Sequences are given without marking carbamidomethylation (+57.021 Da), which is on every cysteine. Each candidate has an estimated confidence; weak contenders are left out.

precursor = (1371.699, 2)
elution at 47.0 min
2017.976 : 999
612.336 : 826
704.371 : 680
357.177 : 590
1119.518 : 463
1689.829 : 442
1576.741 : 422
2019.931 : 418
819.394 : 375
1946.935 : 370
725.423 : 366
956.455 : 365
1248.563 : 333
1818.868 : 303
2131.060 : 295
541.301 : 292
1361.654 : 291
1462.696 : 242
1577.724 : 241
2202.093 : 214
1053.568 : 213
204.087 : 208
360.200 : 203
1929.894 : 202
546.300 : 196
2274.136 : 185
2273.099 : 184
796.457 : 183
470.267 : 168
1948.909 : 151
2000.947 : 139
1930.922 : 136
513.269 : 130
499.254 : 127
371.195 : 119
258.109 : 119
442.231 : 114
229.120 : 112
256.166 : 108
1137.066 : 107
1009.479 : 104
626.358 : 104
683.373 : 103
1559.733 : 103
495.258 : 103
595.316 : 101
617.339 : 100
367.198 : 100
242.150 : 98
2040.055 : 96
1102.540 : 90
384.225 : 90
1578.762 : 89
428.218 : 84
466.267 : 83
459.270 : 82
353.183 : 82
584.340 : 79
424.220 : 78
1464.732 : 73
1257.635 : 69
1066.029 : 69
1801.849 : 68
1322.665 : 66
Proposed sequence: VEQIAAIAQELNTLEYHDSASVNAR [99%]
Elemental formula: C117H188N34O42
Matched intensity: 81%
Backbone bonds with an ion: 21 of 24
Observed mass: 2741.383 Da
Labelled peaks: 229.120: b2+, 242.150: int QI, 256.166: int IAA, 258.109: int EQ, 353.183: int EQI-H2O, 357.177: b3+, 360.200: y3+, 371.195: int EQI, 384.225: int QIAA, 442.231: int EQIA, 459.270: y4+, 470.267: b4+, 541.301: b5+, 546.300: y5+, 584.340: a6+, 595.316: b6-NH3+, 612.336: b6+, 617.339: y6+, 704.371: y7+, 725.423: b7+, 796.457: b8+, 819.394: y8+, 956.455: y9+, 1009.479: y18++, 1053.568: b10+, 1066.029: y19++, 1119.518: y10+, 1137.066: y21++, 1248.563: y11+, 1257.635: y23++, 1361.654: y12+, 1462.696: y13+, 1559.733: y14-NH3+, 1576.741: y14+, 1689.829: y15+, 1801.849: y16-NH3+, 1818.868: y16+, 1929.894: y17-NH3+, 1946.935: y17+, 2000.947: y18-NH3+, 2017.976: y18+, 2131.060: y19+, 2202.093: y20+, 2273.099: y21+

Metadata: Enzymatic digestion was performed using trypsin. Instrument = Q Exactive HF.